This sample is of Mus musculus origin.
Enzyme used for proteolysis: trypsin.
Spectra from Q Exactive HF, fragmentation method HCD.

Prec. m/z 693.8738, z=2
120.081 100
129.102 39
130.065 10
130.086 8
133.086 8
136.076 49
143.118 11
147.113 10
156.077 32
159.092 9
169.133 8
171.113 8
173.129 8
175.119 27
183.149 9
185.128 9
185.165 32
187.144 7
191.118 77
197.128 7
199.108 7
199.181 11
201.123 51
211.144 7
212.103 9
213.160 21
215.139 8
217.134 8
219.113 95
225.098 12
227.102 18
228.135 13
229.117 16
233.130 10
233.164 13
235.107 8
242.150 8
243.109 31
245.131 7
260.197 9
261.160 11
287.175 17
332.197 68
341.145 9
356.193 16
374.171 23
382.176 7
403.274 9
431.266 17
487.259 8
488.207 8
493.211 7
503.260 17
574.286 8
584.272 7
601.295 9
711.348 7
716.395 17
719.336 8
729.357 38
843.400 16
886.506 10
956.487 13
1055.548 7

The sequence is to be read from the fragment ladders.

Precursor m/z 693.8738, charge 2+, neutral mass 1385.733 Da.

y series, reading in from the C-terminus, initial value water plus a proton (19.018):
y1 156.077: +137.059 = H
y2 243.109: +87.032 = S
y3 356.193: +113.084 = L/I
y4 503.260: +147.067 = F
y6 729.357: +226.097 = perhaps E + P (order unknown)
y7 843.400: +114.043 = N
y8 956.487: +113.087 = L/I
y9 1055.548: +99.061 = V
Interval from the last y ion to the full peptide (MH+): 331.19 = an unresolved gap

b ions: N-terminus first, starting mass one proton (1.007):
b2 219.113: +218.106 = perhaps A + F (order unknown)
b3 332.197: +113.084 = L/I
b4 431.266: +99.069 = V

Sequence with mass gaps: <gap 218.106>LVLN<gap 226.097>FLSH. L = Leu or Ile.

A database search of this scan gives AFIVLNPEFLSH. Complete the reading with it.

- AF: calculated 218.106, observed 218.106
- PE: calculated 226.095, observed 226.097
The whole peptide comes to 1385.734 Da, against 1385.733 measured.

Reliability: 0.99
Marked peaks: immonium F = 120.081, y1 = 156.077, LS-CO internal = 173.129, IV-CO internal = 185.165, a2 = 191.118, PE-CO internal = 199.108, LS internal = 201.123, NP internal = 212.103, IV internal = 213.160, b2 = 219.113, y2-H2O = 225.098, PE internal = 227.102, LN internal = 228.135, FI-CO internal = 233.164, y2 = 243.109, FI internal = 261.160, b3 = 332.197, NPE internal = 341.145, y3 = 356.193, PEF internal = 374.171, b4 = 431.266, PEFL internal = 487.259, y4 = 503.260, PEFLS internal = 574.286, y6-H2O = 711.348, y6 = 729.357, y7 = 843.400, y8 = 956.487, y9 = 1055.548